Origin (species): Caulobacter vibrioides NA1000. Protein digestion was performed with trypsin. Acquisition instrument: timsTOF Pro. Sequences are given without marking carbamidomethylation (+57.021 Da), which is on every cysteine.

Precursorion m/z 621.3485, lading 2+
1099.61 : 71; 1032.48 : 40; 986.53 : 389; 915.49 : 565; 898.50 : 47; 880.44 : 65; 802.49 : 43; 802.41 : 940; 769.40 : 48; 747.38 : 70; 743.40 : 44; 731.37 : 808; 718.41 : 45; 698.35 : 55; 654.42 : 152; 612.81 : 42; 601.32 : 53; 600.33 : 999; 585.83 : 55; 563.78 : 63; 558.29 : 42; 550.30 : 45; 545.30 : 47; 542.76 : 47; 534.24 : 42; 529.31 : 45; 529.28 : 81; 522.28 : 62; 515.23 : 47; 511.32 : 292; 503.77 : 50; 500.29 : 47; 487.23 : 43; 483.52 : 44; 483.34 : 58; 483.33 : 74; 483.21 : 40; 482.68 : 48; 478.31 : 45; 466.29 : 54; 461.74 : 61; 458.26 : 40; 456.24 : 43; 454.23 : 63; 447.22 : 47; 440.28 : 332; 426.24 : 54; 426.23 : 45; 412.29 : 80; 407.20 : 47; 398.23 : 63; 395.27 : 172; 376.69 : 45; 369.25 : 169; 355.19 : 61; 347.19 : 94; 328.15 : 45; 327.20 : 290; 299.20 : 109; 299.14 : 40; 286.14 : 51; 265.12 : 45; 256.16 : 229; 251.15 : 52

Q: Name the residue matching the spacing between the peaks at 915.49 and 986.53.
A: A gap of 71.04 fits alanine (A), residue mass 71.04.

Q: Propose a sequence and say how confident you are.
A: AALALAMPGVEAK
ID confidence: confident, 99%
Other possibilities: none

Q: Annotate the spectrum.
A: y3 at 347.19; y6 at 600.33; y7 at 731.37; y8 at 802.41; y9 at 915.49; y9++ at 458.26; y10 at 986.53; y11 at 1099.61; y12++ at 585.83; b3 at 256.16; b4 at 327.20; b5 at 440.28; b6 at 511.32; a4 at 299.20; a5 at 412.29; a6 at 483.33; internal GVE at 286.14; internal ALAL at 369.25; internal PGVEA at 454.23

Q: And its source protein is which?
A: Ferrochelatase (hemH, B8GW40), residues 83 to 95.